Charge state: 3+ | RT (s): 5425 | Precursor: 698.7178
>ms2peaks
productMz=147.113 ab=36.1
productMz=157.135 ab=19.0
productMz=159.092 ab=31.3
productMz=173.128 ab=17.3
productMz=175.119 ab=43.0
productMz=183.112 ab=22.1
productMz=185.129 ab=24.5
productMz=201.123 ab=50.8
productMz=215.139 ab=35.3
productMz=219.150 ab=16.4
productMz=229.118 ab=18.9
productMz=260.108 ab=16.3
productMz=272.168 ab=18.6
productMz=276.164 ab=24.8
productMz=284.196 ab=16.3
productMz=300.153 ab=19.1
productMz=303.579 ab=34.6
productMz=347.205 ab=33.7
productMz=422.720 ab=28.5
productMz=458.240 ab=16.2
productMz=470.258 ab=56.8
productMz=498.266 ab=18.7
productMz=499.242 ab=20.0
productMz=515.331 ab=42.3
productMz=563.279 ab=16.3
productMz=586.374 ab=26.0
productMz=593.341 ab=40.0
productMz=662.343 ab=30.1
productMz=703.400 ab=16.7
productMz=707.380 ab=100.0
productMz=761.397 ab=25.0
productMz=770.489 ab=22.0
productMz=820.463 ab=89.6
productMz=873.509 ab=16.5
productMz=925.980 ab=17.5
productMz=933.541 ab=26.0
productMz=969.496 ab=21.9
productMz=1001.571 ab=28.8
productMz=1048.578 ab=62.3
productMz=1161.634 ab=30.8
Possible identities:
1) QMVFGVVTAIDLLNFVATR [firm, 99%]
PTMs: none
Chemical formula: C96H156N24O26S
Calculated monoisotopic mass: 2093.1343 Da
Matched intensity: 41%
Backbone bonds with an ion: 11 of 18
Protein: Cystathionine beta-synthase (CBS, A0A3Q1LSY7)
Observed mass: 2093.132 Da
Fragment matches:
mz,ion
707.380,y6
820.463,y7
1048.578,y9
175.119,y1
593.341,y5
347.205,y3
662.343,b6
933.541,y8
761.397,b7
276.164,y2
300.153,internal AID
260.108,b2

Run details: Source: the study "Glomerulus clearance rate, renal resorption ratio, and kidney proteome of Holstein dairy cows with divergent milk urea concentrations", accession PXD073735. The sample originates from Bos taurus. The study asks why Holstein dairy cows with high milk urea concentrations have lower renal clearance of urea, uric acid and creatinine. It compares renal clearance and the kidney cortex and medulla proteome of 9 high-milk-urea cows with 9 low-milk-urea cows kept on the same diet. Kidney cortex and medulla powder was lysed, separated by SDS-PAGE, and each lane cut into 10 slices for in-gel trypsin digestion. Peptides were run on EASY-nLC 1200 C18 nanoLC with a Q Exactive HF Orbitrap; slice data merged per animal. Sample conditions: strain: German Holstein; material: kidney cortex and medulla; medium: total mixed ration, 15% crude protein. Proteins were proteolysed with trypsin. The spectra were recorded on Q Exactive HF.